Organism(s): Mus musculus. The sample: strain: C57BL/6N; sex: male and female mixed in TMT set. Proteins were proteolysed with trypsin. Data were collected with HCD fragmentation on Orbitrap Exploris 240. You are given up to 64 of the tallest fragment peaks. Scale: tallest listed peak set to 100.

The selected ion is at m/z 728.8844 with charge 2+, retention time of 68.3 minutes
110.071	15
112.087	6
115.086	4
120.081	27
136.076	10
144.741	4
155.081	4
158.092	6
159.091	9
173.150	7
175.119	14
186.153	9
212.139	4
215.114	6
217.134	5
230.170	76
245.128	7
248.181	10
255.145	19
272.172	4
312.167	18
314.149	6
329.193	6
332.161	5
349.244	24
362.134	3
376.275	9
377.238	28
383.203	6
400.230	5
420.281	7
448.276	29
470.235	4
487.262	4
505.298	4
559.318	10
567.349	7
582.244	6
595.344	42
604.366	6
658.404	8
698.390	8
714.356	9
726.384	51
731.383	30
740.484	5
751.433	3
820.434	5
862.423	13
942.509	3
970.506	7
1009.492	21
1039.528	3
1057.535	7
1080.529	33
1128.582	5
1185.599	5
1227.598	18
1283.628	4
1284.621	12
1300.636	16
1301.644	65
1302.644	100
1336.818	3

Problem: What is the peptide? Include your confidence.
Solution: [+229.1629]-FAFMPFSAGPR
Confidence in the match: very strong

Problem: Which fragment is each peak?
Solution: {"Imm-R-NH3": 112.087, "Imm-F": 120.081, "internal GP": 155.081, "y1-NH3": 158.092, "y1": 175.119, "internal PF-CO": 217.134, "whole tag": 230.170, "internal PF": 245.128, "y2-NH3": 255.145, "y2": 272.172, "y3-NH3": 312.167, "internal PFS-H2O": 314.149, "y3": 329.193, "internal PFS": 332.161, "a1": 349.244, "b1": 377.238, "y4-NH3": 383.203, "y4": 400.230, "a2": 420.281, "b2": 448.276, "y5-NH3": 470.235, "y5": 487.262, "a3": 567.349, "b3": 595.344, "a4": 698.390, "y7-NH3": 714.356, "b4": 726.384, "y7": 731.383, "y8": 862.423, "a6": 942.509, "b6": 970.506, "y9": 1009.492, "b7-H2O": 1039.528, "b7": 1057.535, "y10": 1080.529, "b8": 1128.582, "b9": 1185.599}

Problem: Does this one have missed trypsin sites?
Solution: None present.

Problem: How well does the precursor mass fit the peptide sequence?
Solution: Compared with the calculated m/z (728.8841), the error amounts to +0.5 ppm.